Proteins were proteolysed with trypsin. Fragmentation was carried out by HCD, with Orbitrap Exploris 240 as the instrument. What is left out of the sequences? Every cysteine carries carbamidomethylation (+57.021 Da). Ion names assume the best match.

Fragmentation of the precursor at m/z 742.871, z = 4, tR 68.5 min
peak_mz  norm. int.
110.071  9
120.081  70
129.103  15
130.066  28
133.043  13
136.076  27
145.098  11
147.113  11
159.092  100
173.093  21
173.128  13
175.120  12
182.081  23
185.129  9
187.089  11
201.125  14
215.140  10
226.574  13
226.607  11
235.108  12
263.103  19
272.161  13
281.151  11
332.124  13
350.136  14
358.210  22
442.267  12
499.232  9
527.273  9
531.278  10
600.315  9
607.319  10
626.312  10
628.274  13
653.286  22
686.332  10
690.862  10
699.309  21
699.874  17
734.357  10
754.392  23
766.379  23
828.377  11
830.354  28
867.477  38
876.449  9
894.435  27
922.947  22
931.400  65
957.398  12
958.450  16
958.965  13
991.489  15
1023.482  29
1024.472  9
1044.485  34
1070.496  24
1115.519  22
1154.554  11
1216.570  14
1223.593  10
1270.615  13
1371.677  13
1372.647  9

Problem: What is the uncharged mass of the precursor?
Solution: 2967.455 Da [(m/z − 1.00728) × 4].

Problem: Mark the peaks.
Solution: y1 +K at 147.11, y3 +PN at 358.21, y5 +HM at 626.31, y7 +SD at 828.38, y8 +E at 957.40, y9 +L at 1070.50, y11 +TV at 1270.62, y12 +T at 1371.68, y12++ at 686.33, y17++ at 922.95, y18++ +A at 958.45, b6 at 607.32, b7 +F at 754.39, b8 +L at 867.48, b9++ +W at 527.27, y1-H2O at 129.10, y13-NH3++ at 734.36, imm. H at 110.07, imm. F at 120.08, imm. W at 159.09

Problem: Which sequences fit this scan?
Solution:
* TPSHALFLWASGSELTTVLESDHMPNK - secure
Likely also present: FDSLEQLDEFSR/2 at m/z 743.35, with y1 at 175.12, b2 at 263.10, b3 at 350.14, y6 at 766.38, y7 at 894.44, y8 at 1023.48, y10 at 1223.59